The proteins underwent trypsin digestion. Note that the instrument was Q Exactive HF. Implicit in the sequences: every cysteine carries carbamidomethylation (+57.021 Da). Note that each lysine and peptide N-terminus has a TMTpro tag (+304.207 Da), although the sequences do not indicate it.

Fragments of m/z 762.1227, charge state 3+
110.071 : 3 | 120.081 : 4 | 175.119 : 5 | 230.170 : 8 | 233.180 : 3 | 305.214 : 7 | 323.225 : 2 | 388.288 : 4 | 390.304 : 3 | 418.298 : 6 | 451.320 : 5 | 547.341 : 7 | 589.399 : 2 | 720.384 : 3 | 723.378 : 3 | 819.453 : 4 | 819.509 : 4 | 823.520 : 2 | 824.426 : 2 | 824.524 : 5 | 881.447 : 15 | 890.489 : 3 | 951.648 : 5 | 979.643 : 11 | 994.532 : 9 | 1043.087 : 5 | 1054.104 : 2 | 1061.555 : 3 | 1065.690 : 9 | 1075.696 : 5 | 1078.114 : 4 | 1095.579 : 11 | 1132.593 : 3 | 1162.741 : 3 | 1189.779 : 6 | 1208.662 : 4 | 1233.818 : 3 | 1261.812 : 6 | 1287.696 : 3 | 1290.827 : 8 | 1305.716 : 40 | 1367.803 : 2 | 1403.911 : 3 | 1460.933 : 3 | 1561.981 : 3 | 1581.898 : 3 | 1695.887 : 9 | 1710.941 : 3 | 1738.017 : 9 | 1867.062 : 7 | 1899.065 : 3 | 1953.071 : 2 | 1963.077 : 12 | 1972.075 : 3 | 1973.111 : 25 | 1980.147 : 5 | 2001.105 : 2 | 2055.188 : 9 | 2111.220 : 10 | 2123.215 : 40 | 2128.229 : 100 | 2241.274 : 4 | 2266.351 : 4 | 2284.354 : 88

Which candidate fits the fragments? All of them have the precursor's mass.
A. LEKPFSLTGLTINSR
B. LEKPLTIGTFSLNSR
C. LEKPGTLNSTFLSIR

B, sequence LEKPLTIGTFSLNSR.

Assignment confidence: 99%
Assignments:
120.081  Imm-F
175.119  y1
305.214  cleaved tag
390.304  a1
418.298  b1
547.341  b2
723.378  y6
824.426  y7
881.447  y8
951.648  a3
979.643  b3
994.532  y9
1095.579  y10
1189.779  b5
1208.662  y11
1287.696  y12-H2O
1290.827  b6
1305.716  y12
1403.911  b7
1460.933  b8
1561.981  b9
1738.017  y13
1867.062  y14
2284.354  precursor